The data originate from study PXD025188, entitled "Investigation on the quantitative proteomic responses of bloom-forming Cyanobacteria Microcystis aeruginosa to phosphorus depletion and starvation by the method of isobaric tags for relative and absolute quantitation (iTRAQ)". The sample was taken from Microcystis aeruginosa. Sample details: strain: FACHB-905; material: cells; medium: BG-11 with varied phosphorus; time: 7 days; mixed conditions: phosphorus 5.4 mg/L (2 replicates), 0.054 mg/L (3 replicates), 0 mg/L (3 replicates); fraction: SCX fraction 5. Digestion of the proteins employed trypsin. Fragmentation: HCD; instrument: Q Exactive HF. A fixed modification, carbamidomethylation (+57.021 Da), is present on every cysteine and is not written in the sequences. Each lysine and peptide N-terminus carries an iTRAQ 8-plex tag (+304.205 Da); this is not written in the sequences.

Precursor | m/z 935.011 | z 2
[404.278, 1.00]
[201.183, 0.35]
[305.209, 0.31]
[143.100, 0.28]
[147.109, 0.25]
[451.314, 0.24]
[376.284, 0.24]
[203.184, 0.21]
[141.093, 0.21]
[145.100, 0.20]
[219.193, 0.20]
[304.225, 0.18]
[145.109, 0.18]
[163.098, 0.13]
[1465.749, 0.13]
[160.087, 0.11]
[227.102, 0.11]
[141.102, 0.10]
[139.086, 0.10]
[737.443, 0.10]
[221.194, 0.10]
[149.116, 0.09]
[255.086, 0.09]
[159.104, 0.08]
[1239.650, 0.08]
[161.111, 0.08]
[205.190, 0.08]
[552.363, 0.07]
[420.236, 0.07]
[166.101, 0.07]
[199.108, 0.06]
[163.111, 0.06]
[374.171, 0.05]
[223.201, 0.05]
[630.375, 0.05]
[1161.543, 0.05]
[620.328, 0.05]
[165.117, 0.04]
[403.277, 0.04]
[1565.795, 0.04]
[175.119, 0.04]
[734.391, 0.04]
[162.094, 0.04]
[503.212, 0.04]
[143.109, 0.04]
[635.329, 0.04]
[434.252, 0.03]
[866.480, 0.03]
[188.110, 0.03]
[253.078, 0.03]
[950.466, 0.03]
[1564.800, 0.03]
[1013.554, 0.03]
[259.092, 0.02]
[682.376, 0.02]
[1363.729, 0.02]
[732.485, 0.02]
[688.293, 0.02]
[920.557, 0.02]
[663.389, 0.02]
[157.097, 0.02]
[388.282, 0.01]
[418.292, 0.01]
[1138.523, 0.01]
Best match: VPEPEFEGQTK (confidence 0.99)
Mods: only the fixed ones
Molecular formula: C70[13C]14H133N19[15N]2O26
Intensity explained: 37%
Cleavages seen: 7 of 10
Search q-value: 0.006
Neutral mass: 1868.007 Da
Stretches of unproven order: P2-E3, P4-E5, G8-Q9
Fragment annotation:
whole tag: 305.209
internal PEF: 374.171
a1: 376.284
b1: 404.278
y1: 451.314
internal EPEF: 503.212
y2: 552.363
y8^2: 620.328
b3: 630.375
y3-17: 663.389
internal PEFEGQ: 688.293
y4: 737.443
y5: 866.480
y6: 1013.554
y8: 1239.650
y10: 1465.749